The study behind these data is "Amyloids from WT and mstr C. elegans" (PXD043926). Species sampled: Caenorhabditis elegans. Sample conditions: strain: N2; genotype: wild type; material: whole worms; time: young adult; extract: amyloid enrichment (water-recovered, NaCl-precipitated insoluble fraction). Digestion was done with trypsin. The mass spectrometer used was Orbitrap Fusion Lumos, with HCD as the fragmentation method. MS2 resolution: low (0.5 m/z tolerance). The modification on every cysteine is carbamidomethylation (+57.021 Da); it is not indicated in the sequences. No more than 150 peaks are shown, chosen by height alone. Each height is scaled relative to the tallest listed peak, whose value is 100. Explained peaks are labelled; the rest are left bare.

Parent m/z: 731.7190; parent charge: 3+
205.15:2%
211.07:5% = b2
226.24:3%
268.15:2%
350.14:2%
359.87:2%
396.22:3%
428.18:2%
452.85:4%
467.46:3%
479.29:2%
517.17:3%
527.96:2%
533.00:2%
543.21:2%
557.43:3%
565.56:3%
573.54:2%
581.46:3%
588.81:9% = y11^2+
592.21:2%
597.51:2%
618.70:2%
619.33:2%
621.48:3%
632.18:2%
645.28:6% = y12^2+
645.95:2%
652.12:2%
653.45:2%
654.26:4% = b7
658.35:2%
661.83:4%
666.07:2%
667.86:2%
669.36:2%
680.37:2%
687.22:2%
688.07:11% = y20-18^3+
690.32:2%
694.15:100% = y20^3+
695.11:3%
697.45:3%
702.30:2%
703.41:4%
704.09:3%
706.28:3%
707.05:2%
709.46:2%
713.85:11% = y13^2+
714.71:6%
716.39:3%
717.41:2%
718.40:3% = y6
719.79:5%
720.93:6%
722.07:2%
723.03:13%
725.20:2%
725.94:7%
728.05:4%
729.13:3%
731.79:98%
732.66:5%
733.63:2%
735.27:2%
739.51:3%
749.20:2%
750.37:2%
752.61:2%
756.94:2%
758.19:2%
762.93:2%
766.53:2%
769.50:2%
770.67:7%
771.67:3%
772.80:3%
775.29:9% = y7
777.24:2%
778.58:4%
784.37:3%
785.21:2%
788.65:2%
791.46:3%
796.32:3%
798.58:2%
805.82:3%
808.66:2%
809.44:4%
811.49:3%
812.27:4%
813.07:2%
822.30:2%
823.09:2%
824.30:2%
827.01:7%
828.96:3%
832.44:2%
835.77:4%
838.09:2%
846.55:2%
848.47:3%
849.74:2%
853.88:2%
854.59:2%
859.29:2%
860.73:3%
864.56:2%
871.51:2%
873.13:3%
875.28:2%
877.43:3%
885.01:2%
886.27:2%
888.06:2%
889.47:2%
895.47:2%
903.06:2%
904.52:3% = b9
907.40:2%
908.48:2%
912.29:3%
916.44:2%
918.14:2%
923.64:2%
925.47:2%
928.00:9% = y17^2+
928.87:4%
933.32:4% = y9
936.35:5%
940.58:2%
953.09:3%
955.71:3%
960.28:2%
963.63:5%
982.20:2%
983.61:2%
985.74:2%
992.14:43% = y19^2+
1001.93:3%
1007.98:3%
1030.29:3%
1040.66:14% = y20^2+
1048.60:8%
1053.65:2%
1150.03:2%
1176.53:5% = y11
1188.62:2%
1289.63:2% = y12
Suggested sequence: LPGASDIIHIKDSAGHSFATR
Posterior probability: 99%
Modified residues: none
Calculated mass: 2192.1338 Da
Precursor mass error: +0.6 ppm
Share of listed intensity explained: 34%
Bonds covered: 10 of 20
Measured neutral mass: 2192.135 Da
Order not shown by the fragments: G3-A4, S5-I7, K11-D12, S13-A14, H16-R21